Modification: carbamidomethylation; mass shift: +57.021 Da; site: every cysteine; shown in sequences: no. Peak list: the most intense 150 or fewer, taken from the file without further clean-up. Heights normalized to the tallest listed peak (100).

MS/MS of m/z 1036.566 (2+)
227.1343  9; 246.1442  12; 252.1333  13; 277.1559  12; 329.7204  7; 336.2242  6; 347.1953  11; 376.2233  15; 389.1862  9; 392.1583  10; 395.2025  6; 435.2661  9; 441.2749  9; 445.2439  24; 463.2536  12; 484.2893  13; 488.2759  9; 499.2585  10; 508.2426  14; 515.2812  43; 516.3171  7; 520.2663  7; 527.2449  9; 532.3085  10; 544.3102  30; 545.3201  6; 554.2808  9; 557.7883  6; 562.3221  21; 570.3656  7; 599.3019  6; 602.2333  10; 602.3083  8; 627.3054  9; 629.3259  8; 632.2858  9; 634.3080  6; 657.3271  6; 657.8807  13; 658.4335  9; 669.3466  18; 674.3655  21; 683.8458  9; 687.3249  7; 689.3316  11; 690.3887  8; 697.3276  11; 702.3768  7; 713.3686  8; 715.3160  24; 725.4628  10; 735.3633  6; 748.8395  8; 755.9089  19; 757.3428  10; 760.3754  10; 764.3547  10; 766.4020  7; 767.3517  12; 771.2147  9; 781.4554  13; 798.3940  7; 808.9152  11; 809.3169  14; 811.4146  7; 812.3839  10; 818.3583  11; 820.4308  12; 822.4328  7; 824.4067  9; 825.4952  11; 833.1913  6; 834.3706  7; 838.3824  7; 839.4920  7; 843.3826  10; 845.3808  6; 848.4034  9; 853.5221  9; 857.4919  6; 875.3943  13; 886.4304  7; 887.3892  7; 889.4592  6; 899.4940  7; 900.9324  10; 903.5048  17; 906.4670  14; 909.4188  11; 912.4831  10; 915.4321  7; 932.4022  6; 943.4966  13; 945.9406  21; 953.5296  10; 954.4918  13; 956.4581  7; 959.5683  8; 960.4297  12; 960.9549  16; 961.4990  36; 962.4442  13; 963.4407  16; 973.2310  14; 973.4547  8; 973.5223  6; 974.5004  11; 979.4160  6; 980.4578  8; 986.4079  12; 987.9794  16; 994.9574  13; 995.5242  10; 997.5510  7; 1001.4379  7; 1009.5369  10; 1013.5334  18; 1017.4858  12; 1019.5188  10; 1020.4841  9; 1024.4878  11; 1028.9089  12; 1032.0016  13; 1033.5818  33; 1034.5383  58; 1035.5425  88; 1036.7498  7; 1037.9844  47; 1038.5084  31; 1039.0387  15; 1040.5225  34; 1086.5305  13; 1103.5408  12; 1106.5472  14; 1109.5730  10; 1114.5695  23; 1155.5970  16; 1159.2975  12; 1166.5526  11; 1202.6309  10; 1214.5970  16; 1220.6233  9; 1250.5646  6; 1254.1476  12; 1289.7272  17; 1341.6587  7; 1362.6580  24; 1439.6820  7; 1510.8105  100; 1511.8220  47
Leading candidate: YIVSVPLVYETLYSGIQK, 0.65
Measured neutral mass: 2071.117 Da
Marked peaks: y5 (532.3085), y13 (1510.8105), y13++ (755.9089), b2 (277.1559), b3 (376.2233), b4 (463.2536), b5 (562.3221), y5-NH3 (515.2812), b4-H2O (445.2439), b5-H2O (544.3102), b8-H2O (853.5221), y13 isotope (1511.8220)

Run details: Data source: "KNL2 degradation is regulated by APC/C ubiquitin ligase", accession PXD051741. The biological source of the sample is Arabidopsis thaliana. Conditions of this sample: extract: IgG bead affinity purification, in-gel tryptic digest. Protease: trypsin. The experiment used maXis as its mass spectrometer.